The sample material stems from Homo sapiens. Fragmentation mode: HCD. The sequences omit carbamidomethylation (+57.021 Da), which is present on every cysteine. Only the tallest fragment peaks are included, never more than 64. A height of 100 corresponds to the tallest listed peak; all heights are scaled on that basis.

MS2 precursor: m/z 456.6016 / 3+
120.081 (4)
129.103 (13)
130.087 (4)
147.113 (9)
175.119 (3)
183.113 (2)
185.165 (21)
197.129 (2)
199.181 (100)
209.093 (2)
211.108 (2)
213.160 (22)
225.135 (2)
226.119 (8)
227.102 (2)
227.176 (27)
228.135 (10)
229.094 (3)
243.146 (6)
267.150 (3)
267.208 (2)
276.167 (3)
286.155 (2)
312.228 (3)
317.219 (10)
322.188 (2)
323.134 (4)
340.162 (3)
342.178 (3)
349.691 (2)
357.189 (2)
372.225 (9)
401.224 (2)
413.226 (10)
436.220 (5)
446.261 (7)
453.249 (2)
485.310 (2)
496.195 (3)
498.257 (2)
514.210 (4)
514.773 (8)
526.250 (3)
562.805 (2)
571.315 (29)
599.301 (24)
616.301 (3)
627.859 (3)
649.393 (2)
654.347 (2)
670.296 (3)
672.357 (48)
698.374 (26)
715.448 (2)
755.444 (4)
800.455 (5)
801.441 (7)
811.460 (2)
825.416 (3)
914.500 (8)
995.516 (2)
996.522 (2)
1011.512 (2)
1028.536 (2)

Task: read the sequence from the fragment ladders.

The precursor at m/z 456.6016 with charge 3+ has a neutral mass of 1366.783 Da.

y fragments, read from the C-terminus, starting with one water and one proton (19.018):
y1 147.113: +128.095 = K
y3 317.219: +170.106 = perhaps A + V, or G + L/I (order unknown)
y4 446.261: +129.042 = E
y6 672.357: +226.096 = perhaps E + P (order unknown)
y7 800.455: +128.098 = K
y8 914.500: +114.045 = N
y9 1028.536: +114.036 = N
From the final y ion to the whole peptide (MH+): 339.25 = a stretch that the mass alone does not identify

So far the sequence reads [339.25]NNK[226.096]E[170.106]K, with masses in place of the unread parts.

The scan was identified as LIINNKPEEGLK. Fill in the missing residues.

339.25 = LII (calculated 339.252)
226.096 = PE (calculated 226.095)
170.106 = GL (calculated 170.106)
The peptide's calculated mass is 1366.782 Da.

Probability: 0.99
Assigned peaks: 129.103 -> y1-H2O | 130.087 -> y1-NH3 | 147.113 -> y1 | 199.181 -> a2 | 209.093 -> int. PE-H2O | 227.102 -> int. PE | 227.176 -> b2 | 228.135 -> int. IN | 229.094 -> int. NN | 243.146 -> int. NK | 317.219 -> y3 | 342.178 -> int. INN | 357.189 -> int. NNK | 446.261 -> y4 | 514.773 -> y9++ | 526.250 -> int. PEEGL | 562.805 -> y10-NH3++ | 571.315 -> y10++ | 627.859 -> y11++ | 654.347 -> y6-H2O | 672.357 -> y6 | 800.455 -> y7 | 914.500 -> y8 | 1011.512 -> y9-NH3 | 1028.536 -> y9
Likely co-fragmented peptide: VLVWHTR [z=2] - 175.119 -> y1 | 213.160 -> b2 | 276.167 -> y2 | 312.228 -> b3 | 413.226 -> y3 | 698.374 -> y5 | 811.460 -> y6